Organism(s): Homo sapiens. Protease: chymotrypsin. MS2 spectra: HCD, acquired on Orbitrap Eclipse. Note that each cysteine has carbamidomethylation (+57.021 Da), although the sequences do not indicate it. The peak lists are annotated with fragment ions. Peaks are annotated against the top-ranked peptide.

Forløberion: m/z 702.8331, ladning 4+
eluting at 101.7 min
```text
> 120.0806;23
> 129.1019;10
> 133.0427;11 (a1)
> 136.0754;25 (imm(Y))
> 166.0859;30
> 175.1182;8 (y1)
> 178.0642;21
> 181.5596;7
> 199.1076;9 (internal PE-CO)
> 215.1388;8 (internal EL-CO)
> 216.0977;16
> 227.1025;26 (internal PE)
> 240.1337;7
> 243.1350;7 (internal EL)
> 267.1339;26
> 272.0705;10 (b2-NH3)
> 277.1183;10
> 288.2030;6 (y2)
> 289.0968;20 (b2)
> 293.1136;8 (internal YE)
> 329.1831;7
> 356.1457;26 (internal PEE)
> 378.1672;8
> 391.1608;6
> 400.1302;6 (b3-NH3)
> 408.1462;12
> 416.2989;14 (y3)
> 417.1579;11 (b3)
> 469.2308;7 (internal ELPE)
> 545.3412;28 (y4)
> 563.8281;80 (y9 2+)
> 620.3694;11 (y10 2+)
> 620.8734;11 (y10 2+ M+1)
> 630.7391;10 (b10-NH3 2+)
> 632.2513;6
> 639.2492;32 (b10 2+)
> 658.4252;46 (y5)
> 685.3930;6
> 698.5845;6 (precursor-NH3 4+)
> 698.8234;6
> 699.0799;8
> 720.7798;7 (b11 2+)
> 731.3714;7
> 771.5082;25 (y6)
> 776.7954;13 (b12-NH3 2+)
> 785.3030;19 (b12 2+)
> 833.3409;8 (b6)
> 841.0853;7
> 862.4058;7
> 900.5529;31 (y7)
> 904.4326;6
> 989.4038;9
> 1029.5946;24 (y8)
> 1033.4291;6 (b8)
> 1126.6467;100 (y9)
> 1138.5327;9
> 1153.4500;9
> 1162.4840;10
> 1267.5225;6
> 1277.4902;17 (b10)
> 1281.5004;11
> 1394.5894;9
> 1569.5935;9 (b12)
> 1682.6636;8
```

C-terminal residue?
The residue is arginine (R).

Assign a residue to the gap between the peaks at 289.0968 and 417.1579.
That is a gap of 128.0611, so it matches glutamine (Q) (residue mass 128.0586).

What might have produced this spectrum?
1. CQQMEREAEDYELPEEILEKIR (prob. 0.99)